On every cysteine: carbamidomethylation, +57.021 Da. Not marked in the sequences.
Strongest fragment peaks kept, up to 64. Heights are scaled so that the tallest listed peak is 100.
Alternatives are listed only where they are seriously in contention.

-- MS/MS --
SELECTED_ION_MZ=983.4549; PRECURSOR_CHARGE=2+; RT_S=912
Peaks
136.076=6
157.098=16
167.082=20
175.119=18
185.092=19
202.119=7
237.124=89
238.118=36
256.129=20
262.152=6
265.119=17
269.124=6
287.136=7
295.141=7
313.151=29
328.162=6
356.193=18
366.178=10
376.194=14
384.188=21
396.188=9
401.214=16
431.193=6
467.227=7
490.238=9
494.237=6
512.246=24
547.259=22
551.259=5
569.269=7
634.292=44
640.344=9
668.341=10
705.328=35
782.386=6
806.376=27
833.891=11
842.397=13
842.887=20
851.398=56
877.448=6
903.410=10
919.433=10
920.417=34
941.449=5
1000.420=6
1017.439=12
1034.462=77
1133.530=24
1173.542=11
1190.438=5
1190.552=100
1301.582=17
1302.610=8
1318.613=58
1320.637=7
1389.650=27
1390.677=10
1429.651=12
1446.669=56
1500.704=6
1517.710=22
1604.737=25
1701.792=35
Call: TYPSAGAQGVNNTASGNNSR (near certain)
Bonds covered: 18 of 19; Protein: ATP-dependent RNA helicase DDX42 (DDX42, Q86XP3); Species: Homo sapiens; Stretches of unproven order: T1-Y2
Ions assigned:
* 175.119 = y1 +R
* 262.152 = y2 +S
* 376.194 = y3 +N
* 490.238 = y4 +N
* 547.259 = y5 +G
* 634.292 = y6 +S
* 705.328 = y7 +A
* 806.376 = y8 +T
* 920.417 = y9 +N
* 1034.462 = y10 +N
* 1133.530 = y11 +V
* 1190.552 = y12 +G
* 1318.613 = y13 +Q
* 1389.650 = y14 +A
* 1446.669 = y15 +G
* 1517.710 = y16 +A
* 1604.737 = y17 +S
* 1701.792 = y18 +P
* 851.398 = y18++
* 265.119 = b2 +TY
* 1017.439 = y10-NH3
* 1301.582 = y13-NH3
* 1429.651 = y15-NH3
* 842.397 = y18-H2O++
* 842.887 = y18-NH3++
* 431.193 = b4-H2O
* 237.124 = a2
* 157.098 = internal GV
* 167.082 = internal PS-H2O
* 185.092 = internal PS
* 238.118 = internal PSA-H2O
* 256.129 = internal PSA
* 269.124 = internal NTA-H2O
* 287.136 = internal NTA
* 313.151 = internal PSAG
* 328.162 = internal VNN
* 356.193 = internal AQGV
* 384.188 = internal PSAGA
* 512.246 = internal PSAGAQ
* 136.076 = Imm-Y

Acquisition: The sample was prepared from Homo sapiens. Experimental condition: clinical group: histologically normal; time: adult; material: monocytes; extract: basic reversed-phase peptide fractionation; method: basic reversed-phase fractionation, LTQ Orbitrap Elite; fraction: 15. MS/MS fragmentation: HCD.